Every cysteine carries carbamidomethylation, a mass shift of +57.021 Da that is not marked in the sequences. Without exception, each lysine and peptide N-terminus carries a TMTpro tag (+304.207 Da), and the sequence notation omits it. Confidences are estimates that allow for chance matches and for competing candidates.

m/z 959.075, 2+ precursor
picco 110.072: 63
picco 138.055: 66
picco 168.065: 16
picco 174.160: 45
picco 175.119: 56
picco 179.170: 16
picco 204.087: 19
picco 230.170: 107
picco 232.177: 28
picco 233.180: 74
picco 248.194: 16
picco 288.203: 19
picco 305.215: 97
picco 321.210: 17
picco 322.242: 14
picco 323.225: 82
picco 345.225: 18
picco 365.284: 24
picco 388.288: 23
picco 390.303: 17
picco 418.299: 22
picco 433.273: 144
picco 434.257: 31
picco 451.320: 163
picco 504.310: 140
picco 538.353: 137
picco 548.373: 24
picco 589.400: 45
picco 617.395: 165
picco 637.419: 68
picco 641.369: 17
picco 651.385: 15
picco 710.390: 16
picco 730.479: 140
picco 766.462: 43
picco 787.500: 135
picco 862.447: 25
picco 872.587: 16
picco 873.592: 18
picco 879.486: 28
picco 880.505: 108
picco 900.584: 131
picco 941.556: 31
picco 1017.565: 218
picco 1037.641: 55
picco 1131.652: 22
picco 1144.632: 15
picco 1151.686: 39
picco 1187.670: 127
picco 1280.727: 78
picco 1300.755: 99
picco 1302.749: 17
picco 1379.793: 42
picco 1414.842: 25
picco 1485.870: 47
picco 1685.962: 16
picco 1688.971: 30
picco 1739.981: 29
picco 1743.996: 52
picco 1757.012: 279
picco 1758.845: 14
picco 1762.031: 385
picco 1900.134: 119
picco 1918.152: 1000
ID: QAILGIHNEVSK [near certain]
Mods: only the fixed ones
Calculated monoisotopic mass: 1916.1340 Da
Intensity explained: 44%
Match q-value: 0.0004
Organism: Python bivittatus
Stretches of unproven order: none
Ions assigned:
picco 110.072: 63 "imm. H"
picco 138.055: 66 "none"
picco 168.065: 16 "none"
picco 174.160: 45 "none"
picco 175.119: 56 "none"
picco 179.170: 16 "none"
picco 204.087: 19 "none"
picco 230.170: 107 "none"
picco 232.177: 28 "none"
picco 233.180: 74 "none"
picco 248.194: 16 "none"
picco 288.203: 19 "none"
picco 305.215: 97 "cleaved tag"
picco 321.210: 17 "none"
picco 322.242: 14 "none"
picco 323.225: 82 "none"
picco 345.225: 18 "none"
picco 365.284: 24 "none"
picco 388.288: 23 "none"
picco 390.303: 17 "none"
picco 418.299: 22 "none"
picco 433.273: 144 "b1"
picco 434.257: 31 "none"
picco 451.320: 163 "y1"
picco 504.310: 140 "b2"
picco 538.353: 137 "y2"
picco 548.373: 24 "none"
picco 589.400: 45 "a3"
picco 617.395: 165 "b3"
picco 637.419: 68 "y3"
picco 641.369: 17 "none"
picco 651.385: 15 "none"
picco 710.390: 16 "none"
picco 730.479: 140 "b4"
picco 766.462: 43 "y4"
picco 787.500: 135 "b5"
picco 862.447: 25 "none"
picco 872.587: 16 "a6"
picco 873.592: 18 "a6 iso1"
picco 879.486: 28 "none"
picco 880.505: 108 "y5"
picco 900.584: 131 "b6"
picco 941.556: 31 "none"
picco 1017.565: 218 "y6"
picco 1037.641: 55 "b7"
picco 1131.652: 22 "none"
picco 1144.632: 15 "none"
picco 1151.686: 39 "b8"
picco 1187.670: 127 "y8"
picco 1280.727: 78 "b9"
picco 1300.755: 99 "y9"
picco 1302.749: 17 "none"
picco 1379.793: 42 "b10"
picco 1414.842: 25 "none"
picco 1485.870: 47 "none"
picco 1685.962: 16 "none"
picco 1688.971: 30 "none"
picco 1739.981: 29 "none"
picco 1743.996: 52 "none"
picco 1757.012: 279 "none"
picco 1758.845: 14 "none"
picco 1762.031: 385 "none"
picco 1900.134: 119 "none"
picco 1918.152: 1000 "none"

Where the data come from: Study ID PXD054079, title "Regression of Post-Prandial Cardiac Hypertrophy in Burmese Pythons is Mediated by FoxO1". Material from Python bivittatus was analysed. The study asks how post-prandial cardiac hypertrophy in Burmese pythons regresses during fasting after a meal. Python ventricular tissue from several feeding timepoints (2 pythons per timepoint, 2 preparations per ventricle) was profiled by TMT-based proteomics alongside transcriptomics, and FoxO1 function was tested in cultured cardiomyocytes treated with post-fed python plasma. The protease here was trypsin. The instrument in this experiment was Q Exactive HF-X. These are deconvoluted peaks, so an ion of higher charge, the precursor included, can appear at its 1+ m/z.